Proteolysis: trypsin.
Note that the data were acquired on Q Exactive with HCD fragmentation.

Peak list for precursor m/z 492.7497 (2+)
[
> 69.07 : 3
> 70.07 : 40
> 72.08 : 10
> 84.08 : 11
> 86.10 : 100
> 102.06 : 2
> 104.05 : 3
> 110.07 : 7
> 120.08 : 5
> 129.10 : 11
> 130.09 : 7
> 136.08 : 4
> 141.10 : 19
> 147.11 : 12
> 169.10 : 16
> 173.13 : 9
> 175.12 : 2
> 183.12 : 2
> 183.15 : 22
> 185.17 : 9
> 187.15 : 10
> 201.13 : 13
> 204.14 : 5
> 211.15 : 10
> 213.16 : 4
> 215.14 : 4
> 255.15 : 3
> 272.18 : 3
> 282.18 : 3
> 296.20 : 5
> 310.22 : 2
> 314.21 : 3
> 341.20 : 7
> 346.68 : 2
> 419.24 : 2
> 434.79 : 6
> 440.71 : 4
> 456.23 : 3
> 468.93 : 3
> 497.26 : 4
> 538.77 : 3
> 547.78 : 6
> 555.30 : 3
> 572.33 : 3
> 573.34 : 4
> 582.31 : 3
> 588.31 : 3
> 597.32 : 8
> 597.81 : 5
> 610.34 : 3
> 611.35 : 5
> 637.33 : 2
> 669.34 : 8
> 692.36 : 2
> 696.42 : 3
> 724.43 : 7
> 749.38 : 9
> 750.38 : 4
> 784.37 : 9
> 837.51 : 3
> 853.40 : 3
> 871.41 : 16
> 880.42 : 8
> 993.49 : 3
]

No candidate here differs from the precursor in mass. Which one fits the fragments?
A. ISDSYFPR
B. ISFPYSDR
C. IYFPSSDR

Best fit: A
Number of matched b and y ions: 8 for A, 4 for B and 2 for C.

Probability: 0.99
Ions assigned:
imm(P) 70.07
imm(L/I) 86.10
imm(F) 120.08
imm(Y) 136.08
a2 173.13
y1 175.12
b2-H2O 183.12
b2 201.13
y2-NH3 255.15
y2 272.18
y3 419.24
y4 582.31
y5 669.34
y6 784.37
y7-H2O 853.40
y7 871.41